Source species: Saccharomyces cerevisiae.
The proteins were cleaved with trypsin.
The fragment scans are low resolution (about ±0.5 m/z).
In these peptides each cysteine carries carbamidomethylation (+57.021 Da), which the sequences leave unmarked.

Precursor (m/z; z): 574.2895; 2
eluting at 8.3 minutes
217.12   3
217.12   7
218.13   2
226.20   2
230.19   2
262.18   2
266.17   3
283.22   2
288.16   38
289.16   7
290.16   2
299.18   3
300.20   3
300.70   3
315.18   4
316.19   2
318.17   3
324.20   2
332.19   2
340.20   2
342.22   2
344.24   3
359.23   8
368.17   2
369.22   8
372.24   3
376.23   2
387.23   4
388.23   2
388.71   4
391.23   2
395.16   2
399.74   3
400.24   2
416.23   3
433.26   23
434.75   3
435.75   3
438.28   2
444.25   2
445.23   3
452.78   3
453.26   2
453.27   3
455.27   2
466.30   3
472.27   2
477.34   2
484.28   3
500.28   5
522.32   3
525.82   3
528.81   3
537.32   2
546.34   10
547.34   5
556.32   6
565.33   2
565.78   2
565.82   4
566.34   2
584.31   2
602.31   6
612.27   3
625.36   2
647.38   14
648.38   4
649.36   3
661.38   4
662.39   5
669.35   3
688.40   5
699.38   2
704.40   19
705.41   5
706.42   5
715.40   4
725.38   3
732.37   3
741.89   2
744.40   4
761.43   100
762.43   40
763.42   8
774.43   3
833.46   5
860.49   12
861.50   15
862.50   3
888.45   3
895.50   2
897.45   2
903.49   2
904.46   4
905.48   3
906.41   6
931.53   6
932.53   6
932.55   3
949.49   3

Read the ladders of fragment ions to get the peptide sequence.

The precursor appears at m/z 574.2895 with charge 2+; its neutral mass is 1146.564 Da.

The y-ion series, read from the C-terminus, with a start of 19.018 (water plus a proton):
y2 262.18: +243.16 = a gap that may be D + K/Q, or E + N, or G + W, or R + S (this step gives no order)
y3 376.23: +114.05 = N
y4 433.26: +57.03 = G
y5 546.34: +113.08 = L/I
y6 647.38: +101.04 = T
y7 704.40: +57.02 = G
y8 761.43: +57.03 = G
y9 860.49: +99.06 = V
y10 931.53: +71.04 = A
End of the y ladder to MH+: 216.04 = a gap that may be D + T, or E + S (this step gives no order)

The b series goes from the N-terminus, and its starting value is a proton (1.007):
b2 217.12: +216.11 = a gap that may be D + T, or E + S (this step gives no order)
b3 288.16: +71.04 = A
b4 387.23: +99.07 = V
b5 444.25: +57.02 = G
b7 602.31: +158.06 = a gap that may be A + S, or G + T (this step gives no order)
b8 715.40: +113.09 = L/I

Combined: <gap 216.11>AVGGTLGN<gap 243.16>. These steps give only the mass of each gap. Read L as L or I.

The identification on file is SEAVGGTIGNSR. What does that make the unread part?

SE accounts for the 216.11 gap (calc. 216.075).
SR accounts for the 243.16 gap (calc. 243.133).
Peptide mass: 1146.563 Da (calculated).

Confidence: 99%
Ions assigned: [(761.43, "y8"), (762.43, "y8 isotope"), (288.16, "b3"), (433.26, "y4"), (704.40, "y7"), (647.38, "y6"), (860.49, "y9"), (546.34, "y5"), (359.23, "a4 or y3-NH3"), (369.22, "b4-H2O"), (217.12, "b2"), (602.31, "b7"), (931.53, "y10"), (547.34, "y5 isotope"), (705.41, "y7 isotope"), (648.38, "y6 isotope"), (387.23, "b4"), (715.40, "b8"), (444.25, "b5"), (584.31, "b7-H2O"), (376.23, "y3"), (262.18, "y2")]